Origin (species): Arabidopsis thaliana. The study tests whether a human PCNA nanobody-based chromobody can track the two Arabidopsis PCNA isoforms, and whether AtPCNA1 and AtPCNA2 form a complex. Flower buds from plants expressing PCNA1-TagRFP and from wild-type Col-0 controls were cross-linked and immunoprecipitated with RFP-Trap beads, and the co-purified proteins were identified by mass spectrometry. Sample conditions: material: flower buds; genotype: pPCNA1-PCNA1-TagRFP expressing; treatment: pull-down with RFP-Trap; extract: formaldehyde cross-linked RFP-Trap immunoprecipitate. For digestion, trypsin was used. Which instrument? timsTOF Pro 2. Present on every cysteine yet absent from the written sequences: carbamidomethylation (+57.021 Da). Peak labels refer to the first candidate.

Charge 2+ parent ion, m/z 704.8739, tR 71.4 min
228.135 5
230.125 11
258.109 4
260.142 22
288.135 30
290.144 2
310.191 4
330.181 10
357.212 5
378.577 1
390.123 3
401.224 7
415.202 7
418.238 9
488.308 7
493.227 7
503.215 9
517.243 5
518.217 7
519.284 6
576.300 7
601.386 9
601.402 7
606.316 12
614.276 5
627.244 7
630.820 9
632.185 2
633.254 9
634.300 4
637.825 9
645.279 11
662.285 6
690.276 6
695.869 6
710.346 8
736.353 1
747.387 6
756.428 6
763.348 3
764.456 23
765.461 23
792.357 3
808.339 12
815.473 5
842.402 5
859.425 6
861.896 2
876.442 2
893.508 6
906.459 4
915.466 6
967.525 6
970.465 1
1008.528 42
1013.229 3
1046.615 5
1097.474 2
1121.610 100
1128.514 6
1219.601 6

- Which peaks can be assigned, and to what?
  y4 488.308, y5 +L 601.386, y6 +Y 764.456, y7 +E 893.508, y8 +D 1008.528, y9 +I 1121.610, b2 +TW 288.135, b3 +I 401.224, b5 +DE 645.279, b6 +Y 808.339, y3-H2O 357.212, a2 260.142, precursor-H2O++ 695.869, int(EYLL) 519.284, y6 iso1 765.461

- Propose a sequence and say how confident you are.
  TWIDEYLLEVK (0.99)

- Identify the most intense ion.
  The signal at m/z 1121.610 is annotated y9: the last 9 residues (IDEYLLEVK), charge 1+.

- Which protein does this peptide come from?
  Ribonuclease III domain-containing protein RNC1, chloroplastic (RNC1, Q9SZV0), residues 135 to 145; the same sequence is also encoded elsewhere (other genes: 1).